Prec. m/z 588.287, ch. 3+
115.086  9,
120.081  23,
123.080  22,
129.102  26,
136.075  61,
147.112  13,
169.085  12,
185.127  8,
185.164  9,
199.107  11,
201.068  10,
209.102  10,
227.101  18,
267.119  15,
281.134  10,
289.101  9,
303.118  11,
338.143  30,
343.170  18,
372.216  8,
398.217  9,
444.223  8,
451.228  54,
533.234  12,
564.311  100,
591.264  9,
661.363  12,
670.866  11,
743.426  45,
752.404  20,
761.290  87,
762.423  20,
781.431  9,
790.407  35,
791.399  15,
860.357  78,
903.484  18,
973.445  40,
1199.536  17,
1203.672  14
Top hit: GMEERIQEEAGC[Carbamidomethyl]LIK - toss-up
Assigned peaks:
129.10  y_1-18
147.11  y_1
451.23  y_8-18^2+
661.36  y_6
790.41  y_7
973.45  b_8

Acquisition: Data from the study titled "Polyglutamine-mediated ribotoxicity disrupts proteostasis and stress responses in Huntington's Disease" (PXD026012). Species in the dataset: Homo sapiens and Mus musculus. Sample details: method: HCD, Orbitrap MS/MS peak list (MaxQuant). Digested with trypsin. The software merged each recognised isotope cluster into one peak at charge 1.